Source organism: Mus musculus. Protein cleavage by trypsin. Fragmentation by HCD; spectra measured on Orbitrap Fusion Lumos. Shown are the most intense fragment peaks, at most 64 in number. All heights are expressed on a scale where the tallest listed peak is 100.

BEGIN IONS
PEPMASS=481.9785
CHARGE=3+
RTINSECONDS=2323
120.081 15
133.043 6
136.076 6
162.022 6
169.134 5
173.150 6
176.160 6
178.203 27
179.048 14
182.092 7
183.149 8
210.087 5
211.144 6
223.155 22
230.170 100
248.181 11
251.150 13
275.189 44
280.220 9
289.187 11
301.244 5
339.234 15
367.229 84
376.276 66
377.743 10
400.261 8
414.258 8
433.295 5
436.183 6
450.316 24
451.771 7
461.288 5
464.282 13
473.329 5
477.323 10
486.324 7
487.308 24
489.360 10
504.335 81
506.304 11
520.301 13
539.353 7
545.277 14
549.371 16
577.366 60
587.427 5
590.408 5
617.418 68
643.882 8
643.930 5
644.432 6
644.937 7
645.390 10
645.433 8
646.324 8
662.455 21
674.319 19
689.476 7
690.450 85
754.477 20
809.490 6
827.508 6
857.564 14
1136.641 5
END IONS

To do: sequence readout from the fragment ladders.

At charge 3+, a precursor m/z of 481.9785 gives a neutral mass of 1442.914 Da.

y-ion series, C-terminus onward, starting at 19.018 (water plus a proton):
y1 376.276: +357.258 = K(+229.16)
y2 504.335: +128.059 = Q
y3 617.418: +113.083 = L/I
y4 754.477: +137.059 = H
End of the y ladder to MH+: 689.44 = unidentified residues

In the b series, reading runs from the N-terminus and begins at a proton (1.007):
b1 367.229: +366.222 = H with the terminal +229.16
b2 464.282: +97.053 = P
b3 577.366: +113.084 = L/I
b4 690.450: +113.084 = L/I
b5 827.508: +137.058 = H
Beyond the last b ion, up to the whole peptide (MH+, less water): 598.40 = unidentified residues

Peptide matched to the spectrum: [+229.1629]-HPLLHIQK[+229.1629], computed mass 1442.913 Da. Caveat: nothing in these steps tells L from I.

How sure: 99%
Peak annotations: 183.149 [internal PL-CO] | 211.144 [internal PL] | 223.155 [internal LH-CO] | 230.170 [tag ion] | 251.150 [internal LH] | 289.187 [b3 2+] | 339.234 [a1] | 367.229 [b1] | 376.276 [y1] | 377.743 [y4 2+] | 414.258 [b5 2+] | 461.288 [internal PLLH] | 464.282 [b2] | 486.324 [y2-H2O] | 487.308 [y2-NH3] | 504.335 [y2] | 539.353 [y7 2+] | 549.371 [a3] | 577.366 [b3] | 617.418 [y3] | 662.455 [a4] | 690.450 [b4] | 754.477 [y4] | 827.508 [b5]